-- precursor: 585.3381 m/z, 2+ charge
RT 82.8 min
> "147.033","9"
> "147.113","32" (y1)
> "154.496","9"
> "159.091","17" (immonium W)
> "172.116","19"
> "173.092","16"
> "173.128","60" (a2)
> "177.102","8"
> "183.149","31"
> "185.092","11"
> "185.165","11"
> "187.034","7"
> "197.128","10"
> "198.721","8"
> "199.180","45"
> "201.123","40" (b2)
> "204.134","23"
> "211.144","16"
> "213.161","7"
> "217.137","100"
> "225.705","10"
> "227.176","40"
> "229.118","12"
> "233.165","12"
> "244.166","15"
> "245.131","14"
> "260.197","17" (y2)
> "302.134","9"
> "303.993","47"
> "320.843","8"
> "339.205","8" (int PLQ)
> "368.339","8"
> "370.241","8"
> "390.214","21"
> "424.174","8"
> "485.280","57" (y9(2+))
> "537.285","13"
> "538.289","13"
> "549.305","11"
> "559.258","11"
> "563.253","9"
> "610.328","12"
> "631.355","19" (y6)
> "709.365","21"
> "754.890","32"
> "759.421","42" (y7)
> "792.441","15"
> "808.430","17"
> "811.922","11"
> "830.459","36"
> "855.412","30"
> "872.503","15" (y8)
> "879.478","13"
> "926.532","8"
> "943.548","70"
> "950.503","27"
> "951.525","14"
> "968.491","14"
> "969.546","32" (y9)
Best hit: SLPLQWAGGLK (0.99)
Calculated mass: 1168.6604 Da
Explained intensity: 27%
Backbone bonds with an ion: 6 of 10
From protein: NOP14 nucleolar protein (NOP14, F6RNL0)
Location: 725-735
Measured neutral mass: 1168.662 Da

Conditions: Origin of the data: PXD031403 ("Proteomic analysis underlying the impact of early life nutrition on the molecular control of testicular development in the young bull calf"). Organism(s): Bos taurus. Sample details: material: testes parenchyma. The protease here was trypsin. Acquisition details: instrument Q Exactive, fragmentation HCD.